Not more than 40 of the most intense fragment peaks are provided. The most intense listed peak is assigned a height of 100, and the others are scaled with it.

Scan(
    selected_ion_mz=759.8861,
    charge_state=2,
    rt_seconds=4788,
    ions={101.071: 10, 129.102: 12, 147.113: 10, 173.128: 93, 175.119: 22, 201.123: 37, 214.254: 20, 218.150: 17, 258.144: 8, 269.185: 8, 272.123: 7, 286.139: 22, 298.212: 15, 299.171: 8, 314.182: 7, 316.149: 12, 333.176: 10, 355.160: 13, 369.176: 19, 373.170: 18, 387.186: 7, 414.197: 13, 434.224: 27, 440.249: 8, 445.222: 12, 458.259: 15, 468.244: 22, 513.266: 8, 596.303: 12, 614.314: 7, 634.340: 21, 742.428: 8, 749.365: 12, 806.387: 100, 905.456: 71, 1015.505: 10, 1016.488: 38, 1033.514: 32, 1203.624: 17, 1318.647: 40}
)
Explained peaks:
147.113,y1
218.150,y2
333.176,y3
434.224,y4
634.340,y6
749.365,y7
806.387,y8
905.456,y9
1033.514,y10
1203.624,y12
1318.647,y13
201.123,b2
316.149,b3
373.170,b4
614.314,b6
129.102,y1-H2O
1015.505,y10-H2O
1016.488,y10-NH3
355.160,b4-H2O
468.244,b5-H2O
596.303,b6-H2O
173.128,a2
272.123,VDG internal
286.139,DGL internal
299.171,GLQ internal
387.186,VTDA internal
414.197,DGLQ internal
101.071,imm. Q
Best match: TVDGLQVGDTVTDAK
Confidence in the match: confident
Modifications: none
Theoretical neutral mass: 1517.7573 Da
Cleavages seen: 12 of 14
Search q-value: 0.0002

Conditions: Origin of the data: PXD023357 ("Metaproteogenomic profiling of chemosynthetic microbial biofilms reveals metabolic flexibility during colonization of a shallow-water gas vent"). Sample details: organism: microbial mat metagenome (Epsilon- and Gammaproteobacteria); material: filamentous microbial biofilm; setting: shallow-water marine gas vent, about 3 m depth; extract: total protein, Laemmli buffer and urea, in-gel trypsin digest; method: label-free nanoLC-MS/MS, C18, Q Exactive HF, data-dependent acquisition. Digest: trypsin.